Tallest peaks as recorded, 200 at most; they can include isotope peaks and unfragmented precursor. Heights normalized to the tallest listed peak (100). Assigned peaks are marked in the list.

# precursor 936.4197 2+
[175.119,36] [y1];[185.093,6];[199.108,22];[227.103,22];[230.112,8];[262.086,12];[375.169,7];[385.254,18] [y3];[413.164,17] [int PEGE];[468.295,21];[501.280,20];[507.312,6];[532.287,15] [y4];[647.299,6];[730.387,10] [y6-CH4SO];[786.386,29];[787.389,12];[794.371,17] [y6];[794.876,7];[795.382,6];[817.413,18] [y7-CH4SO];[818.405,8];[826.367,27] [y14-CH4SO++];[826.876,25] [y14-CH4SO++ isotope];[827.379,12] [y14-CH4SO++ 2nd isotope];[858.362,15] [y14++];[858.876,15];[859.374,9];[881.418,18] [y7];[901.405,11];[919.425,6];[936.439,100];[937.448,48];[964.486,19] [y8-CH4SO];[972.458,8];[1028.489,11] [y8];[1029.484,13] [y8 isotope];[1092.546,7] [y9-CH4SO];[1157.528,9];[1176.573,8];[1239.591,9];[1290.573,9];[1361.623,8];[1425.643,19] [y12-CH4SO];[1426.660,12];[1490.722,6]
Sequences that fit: {"GVPEGEM(+15.99)QFSFDM(+15.99)PLR": "90%"}
PTMs: oxidation on M7 and oxidation on M13; Formula: C81H122N20O27S2; Precursor error: +1.0 ppm; Share of listed intensity explained: 40%; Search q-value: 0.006; From protein: Two-component system response regulator(CheY-like receiver) (Rmet_3559, Q1LHE5); Residues: 166-181; Organism: Cupriavidus metallidurans; Measured neutral mass: 1870.825 Da; Stretches of unproven order: G1-V2, P3-Q8, F11-D12, P14-L15

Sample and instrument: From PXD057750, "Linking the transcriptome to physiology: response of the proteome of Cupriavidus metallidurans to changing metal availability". Organism(s): Cupriavidus metallidurans CH34. Sample details: medium: Tris-buffered mineral salt medium with sodium gluconate. Proteolytic enzyme: trypsin. MS instrument: Orbitrap Exploris 480 | fragmentation: HCD.